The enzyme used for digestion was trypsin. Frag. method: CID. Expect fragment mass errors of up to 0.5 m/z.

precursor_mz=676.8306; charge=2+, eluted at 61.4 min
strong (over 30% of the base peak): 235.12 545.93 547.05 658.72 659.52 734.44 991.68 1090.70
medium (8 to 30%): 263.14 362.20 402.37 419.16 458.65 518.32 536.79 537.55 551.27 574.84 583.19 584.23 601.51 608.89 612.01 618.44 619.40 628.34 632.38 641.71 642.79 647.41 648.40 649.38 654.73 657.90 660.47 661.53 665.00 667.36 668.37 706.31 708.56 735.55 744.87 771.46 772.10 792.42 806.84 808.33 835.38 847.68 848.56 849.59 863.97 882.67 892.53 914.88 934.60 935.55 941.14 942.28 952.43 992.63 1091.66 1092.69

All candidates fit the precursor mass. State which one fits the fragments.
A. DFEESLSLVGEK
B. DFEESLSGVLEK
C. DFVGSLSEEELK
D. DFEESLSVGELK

C
Compare the matched b and y ions: 6 for A, 6 for B, 14 for C and 6 for D.

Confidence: 99%
Explained peaks:
mz,ion
991.68,y9
545.93,y10(2+)
734.44,y6
235.12,a2
1090.70,y10
992.63,y9 M+1
934.60,y8
847.68,y7
619.40,b6
263.14,b2
835.38,b8
706.31,b7
735.55,y6 M+1
518.32,y4
647.41,y5
1091.66,y10 M+1
362.20,b3
848.56,y7 M+1
419.16,b4